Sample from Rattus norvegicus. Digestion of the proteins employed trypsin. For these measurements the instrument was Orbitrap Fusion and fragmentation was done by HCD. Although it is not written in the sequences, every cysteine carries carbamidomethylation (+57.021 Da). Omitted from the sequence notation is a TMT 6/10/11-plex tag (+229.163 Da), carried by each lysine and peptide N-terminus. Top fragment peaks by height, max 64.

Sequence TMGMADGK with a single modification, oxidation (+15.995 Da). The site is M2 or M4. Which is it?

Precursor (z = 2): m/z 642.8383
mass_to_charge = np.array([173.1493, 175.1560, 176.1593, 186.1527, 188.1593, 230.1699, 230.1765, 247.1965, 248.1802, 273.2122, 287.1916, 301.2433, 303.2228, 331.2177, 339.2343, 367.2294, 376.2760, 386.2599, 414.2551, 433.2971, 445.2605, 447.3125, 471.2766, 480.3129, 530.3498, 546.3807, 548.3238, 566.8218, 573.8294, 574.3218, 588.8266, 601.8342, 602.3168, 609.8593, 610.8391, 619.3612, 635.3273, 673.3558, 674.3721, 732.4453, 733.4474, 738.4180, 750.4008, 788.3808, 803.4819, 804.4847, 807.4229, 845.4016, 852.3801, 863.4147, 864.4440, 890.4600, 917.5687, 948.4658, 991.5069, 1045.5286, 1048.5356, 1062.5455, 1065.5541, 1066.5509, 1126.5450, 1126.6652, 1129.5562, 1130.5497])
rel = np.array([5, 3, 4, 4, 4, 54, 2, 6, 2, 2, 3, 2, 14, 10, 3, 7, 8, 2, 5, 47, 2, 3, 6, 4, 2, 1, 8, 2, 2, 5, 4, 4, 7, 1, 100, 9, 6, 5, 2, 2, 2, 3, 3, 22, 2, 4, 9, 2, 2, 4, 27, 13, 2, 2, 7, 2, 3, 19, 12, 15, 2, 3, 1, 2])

Fits M2, not M4: y5 at 750.4008 and y6 at 807.4229. The modified residue is M2: TM[Oxidation]GMADGK.

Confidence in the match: confident
Peaks accounted for: intact tag (230.1699), a1 (303.2228), b1 (331.2177), y1 (376.2760), b2-CH4SO (414.2551), y2 (433.2971), b3-CH4SO (471.2766), y3 (548.3238), b4-CH4SO (602.3168), p-CH4SO 2+ (610.8391), y4 (619.3612), b5-CH4SO (673.3558), y5 (750.4008), b6-CH4SO (788.3808), y6 (807.4229), b7-CH4SO (845.4016), b6 (852.3801), y7-CH4SO (890.4600)